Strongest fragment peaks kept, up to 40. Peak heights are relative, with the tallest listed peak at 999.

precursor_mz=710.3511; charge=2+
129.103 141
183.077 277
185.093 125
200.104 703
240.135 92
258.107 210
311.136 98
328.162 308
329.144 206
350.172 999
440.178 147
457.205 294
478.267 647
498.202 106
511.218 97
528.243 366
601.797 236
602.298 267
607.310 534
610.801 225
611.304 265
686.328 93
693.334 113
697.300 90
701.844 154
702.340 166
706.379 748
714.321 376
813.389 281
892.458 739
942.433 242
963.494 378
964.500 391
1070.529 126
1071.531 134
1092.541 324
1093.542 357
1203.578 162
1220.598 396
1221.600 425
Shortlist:
* AQQEAWVEKPSF [very high]
Modified residues: none | Theoretical neutral mass: 1418.6830 Da | Precursor error: +3.3 ppm | Backbone bonds with an ion: 8 of 11 | From protein: Rho GTPase-activating protein 44 (ARHGAP44, Q17R89) | Residues: 242-253 | Observed mass: 1418.688 Da
Interpreted peaks:
129.103 141 ?
183.077 277 b2-NH3
185.093 125 internal PS
200.104 703 b2
240.135 92 ?
258.107 210 internal QE
311.136 98 b3-NH3
328.162 308 b3
329.144 206 internal QEA
350.172 999 y3
440.178 147 b4-NH3
457.205 294 b4
478.267 647 y4
498.202 106 ?
511.218 97 b5-NH3
528.243 366 b5
601.797 236 y10-H2O²⁺
602.298 267 y10-H2O²⁺+i
607.310 534 y5
610.801 225 y10²⁺
611.304 265 y10²⁺+i
686.328 93 a6
693.334 113 ?
697.300 90 b6-NH3
701.844 154 parent-NH3²⁺
702.340 166 parent-NH3²⁺+i
706.379 748 y6
714.321 376 b6
813.389 281 b7
892.458 739 y7
942.433 242 b8
963.494 378 y8
964.500 391 y8+i
1070.529 126 b9
1071.531 134 b9+i
1092.541 324 y9
1093.542 357 y9+i
1203.578 162 y10-NH3
1220.598 396 y10
1221.600 425 y10+i

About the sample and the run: Taxon: Homo sapiens. Fragmentation used: HCD.